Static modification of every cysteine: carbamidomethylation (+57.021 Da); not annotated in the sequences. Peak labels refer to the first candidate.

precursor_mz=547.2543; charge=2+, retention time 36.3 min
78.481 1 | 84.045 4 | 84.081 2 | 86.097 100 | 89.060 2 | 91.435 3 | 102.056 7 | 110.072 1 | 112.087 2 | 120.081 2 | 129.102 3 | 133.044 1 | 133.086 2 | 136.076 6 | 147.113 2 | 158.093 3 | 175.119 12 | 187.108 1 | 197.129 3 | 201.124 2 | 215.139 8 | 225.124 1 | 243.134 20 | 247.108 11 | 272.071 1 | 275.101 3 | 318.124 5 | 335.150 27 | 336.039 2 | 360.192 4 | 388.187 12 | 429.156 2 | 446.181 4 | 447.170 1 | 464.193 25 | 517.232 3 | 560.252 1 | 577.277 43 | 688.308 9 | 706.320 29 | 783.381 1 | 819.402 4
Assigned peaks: 175.12 = y1 +R; 335.15 = y2 +C; 464.19 = y3 +E; 577.28 = y4 +L; 706.32 = y5 +E; 819.40 = y6 +L; 275.10 = b2 +[Gln->pyro-Glu]-QY; 388.19 = b3 +L; 517.23 = b4 +E; 158.09 = y1-NH3; 318.12 = y2-NH3; 446.18 = y3-H2O; 447.17 = y3-NH3; 560.25 = y4-NH3; 688.31 = y5-H2O; 84.05 = a1; 247.11 = a2; 360.19 = a3; 215.14 = LE-CO internal; 225.12 = LE-H2O internal; 243.13 = LE internal; 86.10 = Imm-L/I; 102.06 = Imm-E; 112.09 = Imm-R-NH3; 133.04 = Imm-C(cam); 136.08 = Imm-Y
Peptide: [Gln->pyro-Glu]-QYLELECR
Certainty: secure, 99%
Runners-up: none in contention
Chemical formula: C47H72N12O16S; Monoisotopic mass: 1092.4910 Da; Mass error: +2.8 ppm; Intensity explained: 92%; Backbone bonds with an ion: 6 of 7; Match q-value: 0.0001; Observed mass: 1092.494 Da; Order taken from the database: Q1-Y2

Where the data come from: Species: Mus musculus. The sample: strain: B16F10; material: cells; genotype: stable expression of TurboID-MFN2; extract: streptavidin pull-down of biotinylated proteins. Proteins were subjected to digestion with trypsin. Instrument: Q Exactive; fragmentation: HCD.